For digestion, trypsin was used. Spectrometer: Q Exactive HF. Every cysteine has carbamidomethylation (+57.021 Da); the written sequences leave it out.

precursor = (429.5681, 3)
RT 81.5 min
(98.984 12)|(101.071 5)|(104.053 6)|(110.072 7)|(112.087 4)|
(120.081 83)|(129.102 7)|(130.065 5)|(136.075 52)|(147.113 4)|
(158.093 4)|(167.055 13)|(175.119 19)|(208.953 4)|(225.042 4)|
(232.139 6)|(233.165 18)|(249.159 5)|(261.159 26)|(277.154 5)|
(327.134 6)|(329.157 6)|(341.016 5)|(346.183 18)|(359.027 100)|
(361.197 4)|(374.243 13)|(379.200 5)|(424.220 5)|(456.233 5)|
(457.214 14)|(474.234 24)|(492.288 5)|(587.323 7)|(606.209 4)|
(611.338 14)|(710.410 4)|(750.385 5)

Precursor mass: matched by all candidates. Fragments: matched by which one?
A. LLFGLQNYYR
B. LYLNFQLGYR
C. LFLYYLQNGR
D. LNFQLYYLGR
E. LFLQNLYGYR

Answer: C
Totals of matched b and y ions: 2 for A, 2 for B, 8 for C, 2 for D and 3 for E.

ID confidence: 0.99
Peak annotations: 120.081 [imm(F)] | 136.075 [imm(Y)] | 261.159 [b(2)] | 474.234 [y(4)] | 175.119 [y(1)] | 233.165 [a(2)] | 346.183 [y(3)] | 457.214 [y(4)-NH3] | 374.243 [b(3)] | 587.323 [y(5)] | 329.157 [y(3)-NH3] | 232.139 [y(2)] | 327.134 [internal YY] | 101.071 [imm(Q)] | 424.220 [internal FLY] | 277.154 [internal LY] | 750.385 [y(6)] | 456.233 [y(4)-H2O] | 249.159 [internal LY-CO] | 112.087 [imm(R-NH3)] | 158.093 [y(1)-NH3]